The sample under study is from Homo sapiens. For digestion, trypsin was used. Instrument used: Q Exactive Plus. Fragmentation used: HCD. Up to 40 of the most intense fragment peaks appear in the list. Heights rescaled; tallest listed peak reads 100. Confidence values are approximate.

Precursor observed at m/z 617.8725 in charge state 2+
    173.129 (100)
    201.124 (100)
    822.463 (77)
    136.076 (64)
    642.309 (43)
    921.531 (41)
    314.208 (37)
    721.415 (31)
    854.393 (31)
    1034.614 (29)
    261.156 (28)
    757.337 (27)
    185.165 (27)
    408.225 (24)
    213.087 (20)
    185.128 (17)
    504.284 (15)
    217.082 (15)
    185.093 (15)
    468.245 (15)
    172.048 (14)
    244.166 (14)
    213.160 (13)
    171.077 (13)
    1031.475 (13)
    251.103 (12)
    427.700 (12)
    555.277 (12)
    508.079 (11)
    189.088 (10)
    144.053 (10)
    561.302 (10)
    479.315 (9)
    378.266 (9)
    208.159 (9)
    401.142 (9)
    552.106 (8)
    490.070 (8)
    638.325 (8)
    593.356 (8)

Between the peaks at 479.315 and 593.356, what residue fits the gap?
They sit 114.041 apart, and that matches asparagine (N) (residue mass 114.043).

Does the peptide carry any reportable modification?
Yes. Mods: a SILAC label on K13.

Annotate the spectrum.
208.16 is y2 +GK(+4); 378.27 is y4 +GI; 479.32 is y5 +T; 593.36 is y6 +N; 721.42 is y8 +GA; 822.46 is y9 +T; 921.53 is y10 +V; 1034.61 is y11 +I; 201.12 is b2 +TV; 314.21 is b3 +I; 173.13 is a2; 185.17 is internal VI-CO; 213.16 is internal VI

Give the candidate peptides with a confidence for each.
1) TVIVTGANTGIGK(+4) (99%)